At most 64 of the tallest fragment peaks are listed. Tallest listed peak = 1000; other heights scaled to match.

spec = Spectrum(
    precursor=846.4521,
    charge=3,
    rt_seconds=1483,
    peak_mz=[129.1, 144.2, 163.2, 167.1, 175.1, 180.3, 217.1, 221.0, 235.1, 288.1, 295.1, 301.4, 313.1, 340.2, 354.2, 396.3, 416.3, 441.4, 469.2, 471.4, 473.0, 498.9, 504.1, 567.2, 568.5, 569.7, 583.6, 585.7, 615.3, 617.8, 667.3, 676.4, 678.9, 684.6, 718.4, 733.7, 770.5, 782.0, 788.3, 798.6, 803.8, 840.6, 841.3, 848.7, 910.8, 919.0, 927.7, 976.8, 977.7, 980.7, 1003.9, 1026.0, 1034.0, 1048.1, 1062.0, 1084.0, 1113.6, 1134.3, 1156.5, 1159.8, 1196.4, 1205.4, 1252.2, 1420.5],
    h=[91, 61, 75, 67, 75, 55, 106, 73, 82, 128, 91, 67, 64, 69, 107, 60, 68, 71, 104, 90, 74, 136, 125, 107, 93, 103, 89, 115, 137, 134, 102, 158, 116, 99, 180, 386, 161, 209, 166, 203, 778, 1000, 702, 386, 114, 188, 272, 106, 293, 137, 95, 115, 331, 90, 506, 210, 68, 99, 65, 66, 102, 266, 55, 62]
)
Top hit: KGSVVNVNPTNTRPQSDTPEIRK (99%)
Calculated mass: 2536.3358 Da; Intensity explained: 34%; Bond coverage: 8 of 22; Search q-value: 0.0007; Neutral mass: 2536.334 Da
Ion assignments: 129.1 is y(1)-H2O, 354.2 is b(4)-H2O, 416.3 is y(3), 471.4 is b(5), 498.9 is b(10)++, 567.2 is b(6)-H2O, 667.3 is b(7)-NH3, 684.6 is b(13)++, 770.5 is a(8), 798.6 is b(8), 803.8 is y(22)+++, 927.7 is y(16)++, 1034.0 is y(18)++, 1062.0 is b(20)++, 1084.0 is y(19)++, 1196.4 is b(22)++ or y(22)-H2O++, 1205.4 is y(22)++

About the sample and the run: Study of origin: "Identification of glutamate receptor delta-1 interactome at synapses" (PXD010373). The specimen is from Mus musculus. Conditions of this sample: strain: Swiss; material: brain synaptic membrane fraction; time: postnatal day 15; extract: immunoprecipitation, on-bead tryptic digest. Digestion enzyme: trypsin. Acquisition details: instrument Orbitrap Fusion Lumos, fragmentation HCD. Fragments were measured at unit resolution, so match them within 0.5 m/z.